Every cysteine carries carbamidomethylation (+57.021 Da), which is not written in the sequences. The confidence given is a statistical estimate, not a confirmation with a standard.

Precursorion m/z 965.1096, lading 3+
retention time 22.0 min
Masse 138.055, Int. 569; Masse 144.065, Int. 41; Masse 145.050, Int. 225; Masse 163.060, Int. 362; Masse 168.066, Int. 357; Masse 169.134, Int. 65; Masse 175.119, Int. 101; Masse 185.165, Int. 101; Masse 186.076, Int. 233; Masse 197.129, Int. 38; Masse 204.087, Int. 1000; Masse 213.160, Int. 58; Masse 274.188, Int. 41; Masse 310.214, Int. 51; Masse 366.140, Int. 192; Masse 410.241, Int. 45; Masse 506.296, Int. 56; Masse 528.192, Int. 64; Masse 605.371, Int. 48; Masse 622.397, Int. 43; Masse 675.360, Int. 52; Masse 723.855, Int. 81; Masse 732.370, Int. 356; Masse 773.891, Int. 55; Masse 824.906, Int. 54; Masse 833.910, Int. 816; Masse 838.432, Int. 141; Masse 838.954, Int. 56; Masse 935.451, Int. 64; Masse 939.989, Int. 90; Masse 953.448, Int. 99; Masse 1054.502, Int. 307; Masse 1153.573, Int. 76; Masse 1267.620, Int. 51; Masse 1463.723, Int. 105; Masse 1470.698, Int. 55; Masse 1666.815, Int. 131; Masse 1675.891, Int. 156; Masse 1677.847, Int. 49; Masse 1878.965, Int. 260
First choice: VLPVN(+1216.42)VTDYCQLVR at M+1 (confidence 0.90)
Mods: an N-glycan of composition HexNAc2Hex5 on N5
Elemental formula: C120H198N22O57S
Calculated monoisotopic mass: 2891.2992 Da
Share of listed intensity explained: 73%
Species: Homo sapiens
Fragment matches:
oxonium HexNAc 204.087
oxonium HexNAc fragment 138.055
oxonium HexNAc-2H2O 168.066
y12++ 732.370
y8 1054.502
Y1 1878.965
oxonium HexNAc-H2O 186.076
oxonium HexHexNAc 366.140
Y0 1675.891
y6 838.432
y12 1463.723
a2 185.165
y1 175.119
y7 953.448
Y1++ 939.989
y12-NH3++ 723.855
y9 1153.573
int PV-CO 169.134
y7-H2O 935.451
oxonium Hex2HexNAc 528.192
b2 213.160
b5-NH3 506.296
y5 675.360
y10 1267.620
b3 310.214
b6-NH3 605.371
int PVNV 410.241
b6 622.397
oxonium HexNAc fragment 144.065
y2 274.188
int PV 197.129

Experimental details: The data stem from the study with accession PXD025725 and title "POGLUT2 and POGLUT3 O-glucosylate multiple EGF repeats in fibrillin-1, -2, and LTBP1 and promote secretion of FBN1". Sample origin: Homo sapiens. Conditions of this sample: strain: HEK293T; material: recombinant protein purified from conditioned medium; genotype: wild type; protein: FBN1 N-terminal fragment. The digest was prepared with trypsin. Fragmentation: HCD; instrument: Q Exactive.